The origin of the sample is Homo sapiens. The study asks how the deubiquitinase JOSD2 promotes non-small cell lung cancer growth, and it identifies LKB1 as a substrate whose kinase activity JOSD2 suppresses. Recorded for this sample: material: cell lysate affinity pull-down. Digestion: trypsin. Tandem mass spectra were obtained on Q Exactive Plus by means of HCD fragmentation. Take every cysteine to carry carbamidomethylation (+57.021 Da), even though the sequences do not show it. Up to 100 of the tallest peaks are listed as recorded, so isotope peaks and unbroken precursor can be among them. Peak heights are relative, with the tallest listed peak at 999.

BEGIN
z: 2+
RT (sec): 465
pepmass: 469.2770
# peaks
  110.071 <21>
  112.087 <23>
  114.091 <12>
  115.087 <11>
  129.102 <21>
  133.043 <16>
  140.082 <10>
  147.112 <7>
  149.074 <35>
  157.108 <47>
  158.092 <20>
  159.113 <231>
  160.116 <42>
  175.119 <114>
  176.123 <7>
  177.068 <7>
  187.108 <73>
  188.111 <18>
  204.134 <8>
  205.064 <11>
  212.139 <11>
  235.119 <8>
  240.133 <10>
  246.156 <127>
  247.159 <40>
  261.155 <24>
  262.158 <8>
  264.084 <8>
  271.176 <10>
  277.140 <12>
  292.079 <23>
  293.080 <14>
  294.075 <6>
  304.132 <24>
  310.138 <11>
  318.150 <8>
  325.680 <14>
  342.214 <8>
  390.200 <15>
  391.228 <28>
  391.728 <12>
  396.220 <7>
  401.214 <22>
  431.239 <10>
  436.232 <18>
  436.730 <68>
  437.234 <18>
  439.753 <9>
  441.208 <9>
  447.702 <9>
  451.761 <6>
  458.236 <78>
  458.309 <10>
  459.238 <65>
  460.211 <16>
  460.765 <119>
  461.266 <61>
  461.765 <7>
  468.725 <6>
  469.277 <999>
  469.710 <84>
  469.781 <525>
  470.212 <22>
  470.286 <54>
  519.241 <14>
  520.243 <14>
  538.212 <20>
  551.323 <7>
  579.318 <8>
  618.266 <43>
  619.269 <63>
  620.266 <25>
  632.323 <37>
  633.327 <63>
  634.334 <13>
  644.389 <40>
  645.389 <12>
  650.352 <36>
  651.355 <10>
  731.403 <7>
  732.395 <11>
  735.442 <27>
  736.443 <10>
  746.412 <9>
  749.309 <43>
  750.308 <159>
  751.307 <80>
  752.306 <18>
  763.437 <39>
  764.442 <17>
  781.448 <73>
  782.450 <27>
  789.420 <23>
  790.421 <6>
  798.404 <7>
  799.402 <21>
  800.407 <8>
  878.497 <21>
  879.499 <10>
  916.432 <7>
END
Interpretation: RHWVALR (prob. 0.99)
Mods: none; Chemical formula: C43H68N16O8; Backbone bonds with an ion: 6 of 6; Species: Homo sapiens; Precursor neutral mass: 936.539 Da; Order not fixed by the main ion series: none
Explained peaks: 175.119 is y1, 458.309 is y4, 644.389 is y5, 781.448 is y6, 391.228 is y6^2, 579.318 is b4, 650.352 is b5, 325.680 is b5^2, 763.437 is b6, 157.108 is y1-H2O, 158.092 is y1-NH3, 271.176 is y2-NH3, 342.214 is y3-NH3, 277.140 is b2-NH3, 633.327 is b5-NH3, 746.412 is b6-NH3, 551.323 is a4, 735.442 is a6, 460.765 is precursor-NH3^2, 469.277 is precursor^2, 110.071 is immonium H, 112.087 is immonium R-NH3, 176.123 is y1 M+1, 391.728 is y6^2 M+1, 461.266 is precursor-NH3^2 M+1, 461.765 is precursor-NH3^2 M+2, 469.781 is precursor^2 M+1, 470.286 is precursor^2 M+2, 634.334 is b5-NH3 M+1, 645.389 is y5 M+1, 651.355 is b5 M+1, 736.443 is a6 M+1, 764.442 is b6 M+1, 782.450 is y6 M+1